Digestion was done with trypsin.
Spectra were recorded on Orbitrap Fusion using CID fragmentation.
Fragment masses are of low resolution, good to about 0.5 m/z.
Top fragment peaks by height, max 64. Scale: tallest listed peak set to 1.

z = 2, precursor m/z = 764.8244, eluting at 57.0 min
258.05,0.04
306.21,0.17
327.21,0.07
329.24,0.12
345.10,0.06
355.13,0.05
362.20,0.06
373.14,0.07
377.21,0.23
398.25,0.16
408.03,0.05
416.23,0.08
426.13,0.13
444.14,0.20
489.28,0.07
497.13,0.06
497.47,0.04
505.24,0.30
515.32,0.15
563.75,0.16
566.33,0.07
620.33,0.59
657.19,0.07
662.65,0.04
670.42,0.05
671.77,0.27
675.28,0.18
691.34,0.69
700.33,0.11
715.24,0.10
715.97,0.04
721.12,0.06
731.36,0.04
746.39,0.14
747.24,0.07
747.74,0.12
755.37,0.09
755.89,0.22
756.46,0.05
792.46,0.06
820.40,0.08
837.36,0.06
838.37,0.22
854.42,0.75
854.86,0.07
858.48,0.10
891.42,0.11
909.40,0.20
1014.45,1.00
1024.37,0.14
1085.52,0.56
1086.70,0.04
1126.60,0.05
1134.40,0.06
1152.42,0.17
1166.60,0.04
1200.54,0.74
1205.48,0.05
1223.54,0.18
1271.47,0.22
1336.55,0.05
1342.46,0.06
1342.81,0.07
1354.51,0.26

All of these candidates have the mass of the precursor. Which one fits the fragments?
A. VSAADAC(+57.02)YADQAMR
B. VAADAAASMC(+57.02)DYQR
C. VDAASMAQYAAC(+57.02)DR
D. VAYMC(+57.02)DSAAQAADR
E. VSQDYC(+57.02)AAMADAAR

Candidate A, VSAADAC(+57.02)YADQAMR. Matches among the b and y ions: 24 for A, 4 for B, 5 for C, 2 for D and 4 for E.

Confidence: firm, 99%
Fragment assignments: y2 at 306.21, y3 at 377.21, y4 at 505.24, y5 at 620.33, y6 at 691.34, y7 at 854.42, y8 at 1014.45, y9 at 1085.52, y10 at 1200.54, y11 at 1271.47, y12 at 1342.46, y12(2+) at 671.77, y13(2+) at 715.24, b3 at 258.05, b4 at 329.24, b5 at 444.14, b6 at 515.32, b7 at 675.28, b8 at 838.37, b9 at 909.40, b10 at 1024.37, b11 at 1152.42, b12 at 1223.54, b13 at 1354.51, y7-NH3 at 837.36, b5-H2O at 426.13, b6-H2O at 497.13, b7-H2O at 657.19, b8-H2O at 820.40, b9-H2O at 891.42, b11-H2O at 1134.40, b12-H2O at 1205.48, b13-H2O at 1336.55, a5 at 416.23, precursor-H2O(2+) at 755.89, y9 M+1 at 1086.70